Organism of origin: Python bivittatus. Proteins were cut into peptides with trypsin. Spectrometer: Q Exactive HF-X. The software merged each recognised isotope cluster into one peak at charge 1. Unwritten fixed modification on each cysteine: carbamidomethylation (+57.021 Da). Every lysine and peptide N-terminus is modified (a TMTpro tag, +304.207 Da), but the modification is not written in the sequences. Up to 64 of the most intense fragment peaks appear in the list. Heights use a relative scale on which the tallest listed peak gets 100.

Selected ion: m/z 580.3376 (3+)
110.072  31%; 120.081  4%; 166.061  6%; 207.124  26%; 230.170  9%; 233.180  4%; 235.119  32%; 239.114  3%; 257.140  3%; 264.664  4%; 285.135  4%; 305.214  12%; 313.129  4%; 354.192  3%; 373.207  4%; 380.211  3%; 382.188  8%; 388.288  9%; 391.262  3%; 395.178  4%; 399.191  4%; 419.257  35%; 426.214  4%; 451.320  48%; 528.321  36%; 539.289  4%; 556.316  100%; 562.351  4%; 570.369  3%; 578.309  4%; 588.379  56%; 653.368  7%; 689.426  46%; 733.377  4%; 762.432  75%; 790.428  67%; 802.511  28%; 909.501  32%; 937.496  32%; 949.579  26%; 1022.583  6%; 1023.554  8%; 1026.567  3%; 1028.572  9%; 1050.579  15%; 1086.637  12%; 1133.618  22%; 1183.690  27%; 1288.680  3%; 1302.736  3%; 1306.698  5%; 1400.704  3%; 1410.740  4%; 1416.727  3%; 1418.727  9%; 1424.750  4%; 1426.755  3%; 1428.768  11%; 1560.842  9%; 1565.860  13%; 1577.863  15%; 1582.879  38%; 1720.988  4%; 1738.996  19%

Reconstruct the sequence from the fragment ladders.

With a charge of 3+, the precursor at m/z 580.3376 amounts to 1737.991 Da as a neutral molecule.

The y ions, taken from the C-terminus, build up from water plus a proton (19.018):
y1 451.320: +432.302 = K(+304.21)
y2 588.379: +137.059 = H
y3 689.426: +101.047 = T
y4 802.511: +113.085 = L/I
y5 949.579: +147.068 = F
y6 1086.637: +137.058 = H
y7 1183.690: +97.053 = P
Remainder from the last y ion to MH+: 555.31 = possibly H + N, after taking off the terminal +304.21

From the N-terminus, the b series, with one proton (1.007) as its origin:
b1 419.257: +418.250 = N with the terminal +304.21
b2 556.316: +137.059 = H
b3 653.368: +97.052 = P
b4 790.428: +137.060 = H
b5 937.496: +147.068 = F
b6 1050.579: +113.083 = L/I
b8 1288.680: +238.101 = possibly H + T
Step from the last b ion to MH+ less water: 432.31 = K(+304.21)

Peptide matched to the spectrum: NHPHFLTHK, computed mass 1737.992 Da. Note that the steps do not separate L from I.

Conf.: secure
Marked peaks: 556.316 -> b2 | 762.432 -> a4 | 790.428 -> b4 | 588.379 -> y2 | 451.320 -> y1 | 689.426 -> y3 | 528.321 -> a2 | 419.257 -> b1 | 937.496 -> b5 | 909.501 -> a5 | 235.119 -> int. HP | 110.072 -> imm(H) | 802.511 -> y4 | 1183.690 -> y7 | 949.579 -> y5 | 207.124 -> int. HP-CO | 1133.618 -> b7-H2O | 1738.996 -> precursor | 1050.579 -> b6 | 305.214 -> intact tag | 1086.637 -> y6 | 382.188 -> int. PHF | 653.368 -> b3 | 1022.583 -> a6 | 285.135 -> int. HF | 733.377 -> int. PHFLTH | 539.289 -> b2-NH3 | 120.081 -> imm(F) | 239.114 -> int. TH | 1288.680 -> b8 | 391.262 -> a1 | 1302.736 -> y8-H2O | 257.140 -> int. HF-CO | 570.369 -> y2-H2O